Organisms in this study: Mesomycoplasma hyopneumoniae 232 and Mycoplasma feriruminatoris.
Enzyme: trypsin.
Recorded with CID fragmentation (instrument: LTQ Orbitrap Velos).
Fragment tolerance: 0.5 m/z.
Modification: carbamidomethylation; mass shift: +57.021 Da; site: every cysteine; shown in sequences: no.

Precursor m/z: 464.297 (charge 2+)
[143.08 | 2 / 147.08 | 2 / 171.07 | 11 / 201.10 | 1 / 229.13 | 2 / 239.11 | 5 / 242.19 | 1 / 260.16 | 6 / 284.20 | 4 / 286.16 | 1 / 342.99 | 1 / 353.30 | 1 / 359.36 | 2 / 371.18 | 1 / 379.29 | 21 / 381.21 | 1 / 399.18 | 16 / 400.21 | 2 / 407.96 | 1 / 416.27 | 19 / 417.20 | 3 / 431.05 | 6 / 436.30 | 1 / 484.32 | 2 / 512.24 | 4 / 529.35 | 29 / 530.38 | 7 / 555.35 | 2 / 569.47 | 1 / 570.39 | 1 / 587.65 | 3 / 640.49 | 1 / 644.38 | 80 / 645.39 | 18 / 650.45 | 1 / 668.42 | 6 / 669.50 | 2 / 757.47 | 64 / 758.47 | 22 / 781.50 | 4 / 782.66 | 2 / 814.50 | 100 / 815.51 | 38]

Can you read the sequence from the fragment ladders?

With a charge of 2+, the precursor at m/z 464.297 amounts to 926.579 Da as a neutral molecule.

The y series goes from the C-terminus, and its starting value is water plus a proton (19.018):
y1 147.08: +128.06 = K/Q
y2 260.16: +113.08 = L/I
y(n) 416.27: +156.11 = a mass that would fit R, or G + V
y(n) 529.35: +113.08 = L/I
y(n) 644.38: +115.03 = D
y(n) 757.47: +113.09 = L/I
y(n) 814.50: +57.03 = G
The whole peptide (MH+) lies 113.09 above the last y ion, matching L/I

b ions, from the N-terminus, starting at a proton (1.007):
b2 171.07: +170.06 = a mass that would fit A + V, or G + L/I
b3 284.20: +113.13 = L/I
b4 399.18: +114.98 = D
b(n) 668.42: +269.24 = a mass that would fit L/I + R
b(n) 781.50: +113.08 = L/I
Interval from the last b ion to the full peptide (MH+ less H2O): 128.08 = K/Q

Sequence with mass gaps: LGLDL[156.11 Da]L(K/Q). I and L are not distinguished.

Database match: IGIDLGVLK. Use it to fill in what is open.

GV accounts for the 156.11 gap (calc. 156.090).
Its calculated mass is 926.580 Da, and the precursor gives 926.579.

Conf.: very strong
Peaks accounted for: y1 147.08, b2 171.07, y2 260.16, b3 284.20, y7 2+ 379.29, b4 399.18, b4 M+1 400.21, y4 416.27, y4 M+1 417.20, y5 529.35, y5 M+1 530.38, y6 644.38, y6 M+1 645.39, b7 668.42, b7 M+1 669.50, y7 757.47, y7 M+1 758.47, b8 781.50, b8 M+1 782.66, y8 814.50, y8 M+1 815.51